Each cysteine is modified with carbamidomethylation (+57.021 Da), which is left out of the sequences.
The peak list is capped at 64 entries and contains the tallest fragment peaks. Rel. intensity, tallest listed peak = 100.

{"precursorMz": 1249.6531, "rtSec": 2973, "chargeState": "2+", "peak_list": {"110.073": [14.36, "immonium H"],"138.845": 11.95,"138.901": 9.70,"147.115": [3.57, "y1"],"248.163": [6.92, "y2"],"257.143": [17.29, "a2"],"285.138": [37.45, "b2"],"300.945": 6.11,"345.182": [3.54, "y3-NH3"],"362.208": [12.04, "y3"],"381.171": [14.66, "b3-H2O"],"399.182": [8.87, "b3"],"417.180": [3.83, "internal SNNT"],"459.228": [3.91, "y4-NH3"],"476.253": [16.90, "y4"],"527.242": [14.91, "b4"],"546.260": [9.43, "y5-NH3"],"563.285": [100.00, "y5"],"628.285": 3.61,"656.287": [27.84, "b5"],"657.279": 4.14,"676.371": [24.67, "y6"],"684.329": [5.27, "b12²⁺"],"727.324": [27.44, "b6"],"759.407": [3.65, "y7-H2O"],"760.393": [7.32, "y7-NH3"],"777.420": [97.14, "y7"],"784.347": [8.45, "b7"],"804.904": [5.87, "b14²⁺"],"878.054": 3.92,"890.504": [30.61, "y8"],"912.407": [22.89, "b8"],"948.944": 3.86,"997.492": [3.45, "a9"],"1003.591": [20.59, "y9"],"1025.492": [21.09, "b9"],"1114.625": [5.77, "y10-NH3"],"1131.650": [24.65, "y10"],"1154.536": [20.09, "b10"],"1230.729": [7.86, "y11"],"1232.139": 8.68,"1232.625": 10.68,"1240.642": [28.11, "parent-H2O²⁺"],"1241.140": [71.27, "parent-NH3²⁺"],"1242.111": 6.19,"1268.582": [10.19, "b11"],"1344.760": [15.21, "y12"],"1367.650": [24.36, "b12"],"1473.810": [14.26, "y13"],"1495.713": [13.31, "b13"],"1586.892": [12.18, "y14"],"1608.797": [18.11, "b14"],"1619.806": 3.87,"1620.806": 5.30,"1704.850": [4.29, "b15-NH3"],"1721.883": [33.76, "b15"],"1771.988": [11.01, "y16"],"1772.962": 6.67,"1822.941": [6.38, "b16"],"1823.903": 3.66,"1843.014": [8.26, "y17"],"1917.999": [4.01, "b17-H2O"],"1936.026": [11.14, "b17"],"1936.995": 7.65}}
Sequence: HFNQEAGQLENVQLITISNNTK
Match confidence: near certain
Modifications: none
Calculated monoisotopic mass: 2497.2561 Da
Intensity explained: 91%
Bond coverage: 20 of 21
Source protein: Thiol peroxidase (tpx, A0AAW9K8T2)
Precursor neutral mass: 2497.292 Da
Order not shown by the fragments: H1-F2

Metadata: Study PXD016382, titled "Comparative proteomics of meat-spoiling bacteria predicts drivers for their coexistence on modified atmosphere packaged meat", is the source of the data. Sample details: material: bacterial cells; medium: meat simulation medium; time: exponential growth phase. Proteolysis: trypsin. Mass spectrometer: Q Exactive HF-X. Fragmentation method: HCD.